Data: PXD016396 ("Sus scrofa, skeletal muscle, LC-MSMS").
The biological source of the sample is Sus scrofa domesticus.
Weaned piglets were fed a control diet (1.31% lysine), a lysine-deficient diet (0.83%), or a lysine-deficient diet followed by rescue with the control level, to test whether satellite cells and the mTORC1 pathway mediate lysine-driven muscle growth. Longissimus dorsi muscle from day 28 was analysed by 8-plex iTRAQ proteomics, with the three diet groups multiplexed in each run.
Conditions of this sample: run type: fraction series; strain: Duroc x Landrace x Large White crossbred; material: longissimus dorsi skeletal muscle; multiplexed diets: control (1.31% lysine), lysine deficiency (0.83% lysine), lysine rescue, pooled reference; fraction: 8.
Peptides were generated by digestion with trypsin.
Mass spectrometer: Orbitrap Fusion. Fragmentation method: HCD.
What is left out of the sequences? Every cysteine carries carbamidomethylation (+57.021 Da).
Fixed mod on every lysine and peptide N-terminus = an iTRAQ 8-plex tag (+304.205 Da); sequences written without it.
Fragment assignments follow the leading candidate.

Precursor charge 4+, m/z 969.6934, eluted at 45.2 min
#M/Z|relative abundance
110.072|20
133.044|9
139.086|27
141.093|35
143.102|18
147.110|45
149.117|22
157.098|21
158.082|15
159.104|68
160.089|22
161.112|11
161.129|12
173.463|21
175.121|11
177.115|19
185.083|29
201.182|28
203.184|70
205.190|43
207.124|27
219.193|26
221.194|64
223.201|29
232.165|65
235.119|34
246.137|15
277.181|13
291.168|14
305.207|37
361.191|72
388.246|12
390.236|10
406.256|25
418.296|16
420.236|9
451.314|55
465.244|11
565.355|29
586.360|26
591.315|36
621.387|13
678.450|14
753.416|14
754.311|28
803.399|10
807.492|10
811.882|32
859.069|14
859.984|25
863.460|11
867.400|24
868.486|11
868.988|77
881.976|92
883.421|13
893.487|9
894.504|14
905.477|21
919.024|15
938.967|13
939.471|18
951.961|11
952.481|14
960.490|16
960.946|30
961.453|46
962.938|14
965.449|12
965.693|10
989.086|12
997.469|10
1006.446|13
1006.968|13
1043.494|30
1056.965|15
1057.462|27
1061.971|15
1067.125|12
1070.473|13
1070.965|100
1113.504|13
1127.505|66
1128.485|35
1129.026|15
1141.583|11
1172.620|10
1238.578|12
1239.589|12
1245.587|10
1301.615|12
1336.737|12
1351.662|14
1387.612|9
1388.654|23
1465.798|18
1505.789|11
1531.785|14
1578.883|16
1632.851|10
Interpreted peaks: Imm-H 110.07 | Imm-C(cam) 133.04 | y1+ 451.31 | b1+ 465.24 | y2+ 565.36 | y3+ 678.45 | b3+ 754.31 | y4+ 807.49 | y11++ 811.88 | b19+++ 859.07 | b4+ 867.40 | y5+ 894.50 | b13++ 962.94 | prec-NH3++++ 965.45 | prec-NH3++++ isotope 965.69 | b14++ 1006.45 | b15-H2O++ 1061.97 | b15++ 1070.97 | b16++ 1127.51 | y7+ 1141.58 | y8+ 1301.62 | y9+ 1388.65
First choice: CCELPGLRDEETCSELPHSCSCSEINK
How sure: very high
Modifications: only the fixed ones; Molecular formula: C142[13C]14H255N45[15N]2O57S5; Calculated monoisotopic mass: 3874.7514 Da; Error: -1.8 ppm; Order not fixed by the main ion series: C2-E3, P5-C13, P17-H18, S21-C22